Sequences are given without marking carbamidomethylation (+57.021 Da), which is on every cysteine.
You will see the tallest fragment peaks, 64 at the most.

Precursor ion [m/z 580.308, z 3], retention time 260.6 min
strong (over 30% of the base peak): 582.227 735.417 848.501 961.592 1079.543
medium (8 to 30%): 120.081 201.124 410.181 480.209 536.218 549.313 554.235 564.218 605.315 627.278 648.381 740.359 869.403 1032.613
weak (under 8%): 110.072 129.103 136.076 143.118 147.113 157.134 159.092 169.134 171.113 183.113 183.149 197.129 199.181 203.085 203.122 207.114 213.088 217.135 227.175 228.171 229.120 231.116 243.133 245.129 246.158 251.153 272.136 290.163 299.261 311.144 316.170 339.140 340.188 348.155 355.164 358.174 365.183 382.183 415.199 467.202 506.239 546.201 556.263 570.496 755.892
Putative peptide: EVFGVKPLEIFDW[Dioxidation]K - strong
Modifications: dioxidation on W13
Calculated mass: 1737.8978 Da
Intensity explained: 31%
Fragment annotation: 147.113 (y1), 365.183 (y2), 480.209 (y3), 627.278 (y4), 740.359 (y5), 869.403 (y6), 1079.543 (y8), 229.120 (b2), 129.103 (y1-H2O), 348.155 (y2-NH3), 358.174 (b3-H2O), 415.199 (b4-H2O), 201.124 (a2), 340.188 (internal PLE), 120.081 (immonium F), 159.092 (immonium W)

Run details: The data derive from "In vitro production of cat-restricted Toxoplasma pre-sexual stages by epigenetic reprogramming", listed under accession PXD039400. Species listed for the study: Homo sapiens and Toxoplasma gondii RH. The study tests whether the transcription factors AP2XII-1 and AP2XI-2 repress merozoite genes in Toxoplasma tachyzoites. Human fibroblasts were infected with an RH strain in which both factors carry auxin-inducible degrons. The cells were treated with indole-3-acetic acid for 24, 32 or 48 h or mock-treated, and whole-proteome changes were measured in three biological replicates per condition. Experimental condition: strain: RH AP2XII-1 mAID / AP2XI-2 mAID; material: infected human foreskin fibroblast cells; genotype: AP2XII-1 and AP2XI-2 conditional double knockdown (auxin-inducible degron); treatment: indole-3-acetic acid (AP2 depletion); time: 48 h; medium: DMEM with 10% fetal bovine serum. Digestion: trypsin. Acquisition instrument: Q Exactive HF.